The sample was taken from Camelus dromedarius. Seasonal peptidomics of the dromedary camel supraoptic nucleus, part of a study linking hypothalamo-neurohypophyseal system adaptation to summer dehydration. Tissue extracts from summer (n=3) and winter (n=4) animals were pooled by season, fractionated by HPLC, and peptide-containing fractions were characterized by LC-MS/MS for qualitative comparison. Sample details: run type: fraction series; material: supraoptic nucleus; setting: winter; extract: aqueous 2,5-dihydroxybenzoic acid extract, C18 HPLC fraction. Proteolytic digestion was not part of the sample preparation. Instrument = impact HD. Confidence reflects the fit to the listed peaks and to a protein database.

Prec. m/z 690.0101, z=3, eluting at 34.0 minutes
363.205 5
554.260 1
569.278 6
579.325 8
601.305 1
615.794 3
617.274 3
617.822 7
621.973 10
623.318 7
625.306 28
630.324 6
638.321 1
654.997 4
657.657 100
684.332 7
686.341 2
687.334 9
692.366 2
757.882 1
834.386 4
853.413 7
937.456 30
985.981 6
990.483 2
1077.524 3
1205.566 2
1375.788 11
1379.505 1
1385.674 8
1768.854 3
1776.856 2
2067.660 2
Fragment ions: y5 = 554.26, y11^2+ = 617.82, y15^2+ = 853.41, y16 = 1776.86, y17^2+ = 937.46, y17^3+ = 625.31, y18^2+ = 985.98, y18^3+ = 657.66, b4 = 363.21, b8 = 834.39, b9 = 990.48, b10 = 1077.52, b14^2+ = 757.88, p-NH3^3+ = 684.33
Sequence: PPPAPMQDRSPSPRHPDVS (0.90)
Precursor error: +6.2 ppm
Matched intensity: 69%
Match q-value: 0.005
Species: Camelus dromedarius